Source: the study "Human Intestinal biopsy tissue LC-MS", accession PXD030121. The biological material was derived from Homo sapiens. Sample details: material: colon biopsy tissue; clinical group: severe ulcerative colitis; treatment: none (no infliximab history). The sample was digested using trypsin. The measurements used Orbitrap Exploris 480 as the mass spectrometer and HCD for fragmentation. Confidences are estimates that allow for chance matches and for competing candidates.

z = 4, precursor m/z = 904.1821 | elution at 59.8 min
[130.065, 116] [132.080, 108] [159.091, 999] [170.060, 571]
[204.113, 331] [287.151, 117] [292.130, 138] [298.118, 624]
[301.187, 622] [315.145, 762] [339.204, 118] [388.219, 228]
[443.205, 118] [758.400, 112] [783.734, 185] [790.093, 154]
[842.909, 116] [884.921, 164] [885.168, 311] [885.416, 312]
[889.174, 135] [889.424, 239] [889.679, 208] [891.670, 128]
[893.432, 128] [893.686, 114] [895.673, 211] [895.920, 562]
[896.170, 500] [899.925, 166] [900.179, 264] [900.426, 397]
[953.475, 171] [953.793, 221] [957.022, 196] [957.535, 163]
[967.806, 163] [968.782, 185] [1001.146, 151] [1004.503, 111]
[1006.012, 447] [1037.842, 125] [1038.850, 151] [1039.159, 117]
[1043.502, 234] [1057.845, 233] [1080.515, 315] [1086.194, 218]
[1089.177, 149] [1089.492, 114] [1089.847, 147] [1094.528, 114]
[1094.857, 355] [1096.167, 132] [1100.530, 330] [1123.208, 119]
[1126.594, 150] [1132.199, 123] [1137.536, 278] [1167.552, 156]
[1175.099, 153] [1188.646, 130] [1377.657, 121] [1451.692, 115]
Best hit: WQQGNVFSC(cam)SVMHEALHNHYTQK(carb)SLSLSPGK
Confidence: 25%
Not ruled out: something else (confidence 75%)
Annotation:
159.091 Imm-W
287.151 a2
298.118 b2-NH3
301.187 y3
315.145 b2
388.219 y4
443.205 b3
899.925 prec-NH3(4+)
900.179 prec-NH3(4+) M+1
900.426 prec-NH3(4+) M+2
967.806 y25(3+)
1038.850 y27(3+)
1057.845 y28(3+)
1100.530 y29(3+)
1137.536 b29(3+)
1188.646 y11
1377.657 y24(2+)